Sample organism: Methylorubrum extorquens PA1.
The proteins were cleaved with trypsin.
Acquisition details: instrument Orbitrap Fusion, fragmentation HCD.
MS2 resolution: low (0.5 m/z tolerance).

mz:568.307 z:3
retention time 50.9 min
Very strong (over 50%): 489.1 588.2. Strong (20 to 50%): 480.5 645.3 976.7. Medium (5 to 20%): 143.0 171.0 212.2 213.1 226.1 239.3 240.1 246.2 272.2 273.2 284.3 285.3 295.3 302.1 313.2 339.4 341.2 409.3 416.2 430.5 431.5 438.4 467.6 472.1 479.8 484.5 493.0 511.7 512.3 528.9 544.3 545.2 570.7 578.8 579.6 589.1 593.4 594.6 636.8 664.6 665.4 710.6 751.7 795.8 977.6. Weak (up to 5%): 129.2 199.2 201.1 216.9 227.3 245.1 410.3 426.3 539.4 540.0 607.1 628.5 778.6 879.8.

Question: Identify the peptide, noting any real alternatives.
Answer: IGLMNPTPQSALAHPR
Estimated probability: 0.99

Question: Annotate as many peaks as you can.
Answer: y2 = 272.2, y3 = 409.3, y4 = 480.5, y5 = 593.4, y6 = 664.6, y7 = 751.7, y9 = 976.7, y9 2+ = 489.1, y10 2+ = 539.4, y11 2+ = 588.2, y13 2+ = 710.6, y15 2+ = 795.8, b2 = 171.0, b3 = 284.3, y11-H2O 2+ = 578.8, y3 iso1 = 410.3, y5 iso1 = 594.6, y9 iso1 = 977.6

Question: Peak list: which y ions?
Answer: y2, y3, y4, y5, y6, y7, y9, y10, y11, y13 and y15.

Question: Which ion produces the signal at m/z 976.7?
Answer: Peak at m/z 976.7, assigned y9: the last 9 residues (PQSALAHPR), charge 1+.

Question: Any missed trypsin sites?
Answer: The peptide contains none.